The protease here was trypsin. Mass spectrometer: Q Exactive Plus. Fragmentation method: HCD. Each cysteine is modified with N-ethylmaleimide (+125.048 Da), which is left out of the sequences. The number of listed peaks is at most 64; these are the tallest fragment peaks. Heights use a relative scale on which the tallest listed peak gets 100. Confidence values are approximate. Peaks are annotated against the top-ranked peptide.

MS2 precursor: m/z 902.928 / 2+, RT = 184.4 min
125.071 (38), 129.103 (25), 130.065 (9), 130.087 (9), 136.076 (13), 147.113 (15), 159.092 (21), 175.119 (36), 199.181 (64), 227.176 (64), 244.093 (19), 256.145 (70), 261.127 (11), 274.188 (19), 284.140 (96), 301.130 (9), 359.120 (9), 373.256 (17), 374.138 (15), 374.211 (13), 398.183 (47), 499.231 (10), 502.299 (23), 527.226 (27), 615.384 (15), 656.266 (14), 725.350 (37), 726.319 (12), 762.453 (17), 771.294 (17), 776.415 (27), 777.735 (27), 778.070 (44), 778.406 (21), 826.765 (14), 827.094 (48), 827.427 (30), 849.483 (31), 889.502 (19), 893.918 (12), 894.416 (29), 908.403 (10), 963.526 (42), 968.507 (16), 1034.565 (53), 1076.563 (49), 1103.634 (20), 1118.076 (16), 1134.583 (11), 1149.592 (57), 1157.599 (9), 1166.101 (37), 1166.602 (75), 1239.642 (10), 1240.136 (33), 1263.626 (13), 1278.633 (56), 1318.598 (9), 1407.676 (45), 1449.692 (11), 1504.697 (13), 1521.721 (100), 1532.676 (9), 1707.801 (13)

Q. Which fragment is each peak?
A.
175.119: y1
274.188: y2
373.256: y3
502.299: y4
615.384: y5
762.453: y6
849.483: y7
963.526: y8
1034.565: y9
1149.592: y10
1278.633: y11
1407.676: y12
1521.721: y13
1707.801: y14
284.140: b2
398.183: b3
527.226: b4
656.266: b5
771.294: b6
1504.697: y13-NH3
256.145: a2
499.231: a4
893.918: parent-H2O 2+
894.416: parent-NH3 2+
244.093: int. NE
301.130: int. WN
159.092: imm W

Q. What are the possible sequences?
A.
1. PWNEEDANSFLEVVR: 0.99

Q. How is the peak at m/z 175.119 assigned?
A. The peak at m/z 175.119 is the ion y1, which here means the last residue (R), charge 1+.

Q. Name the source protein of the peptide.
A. E1 ubiquitin-activating enzyme (Uba1, Q8T0L3), residues 495 to 509.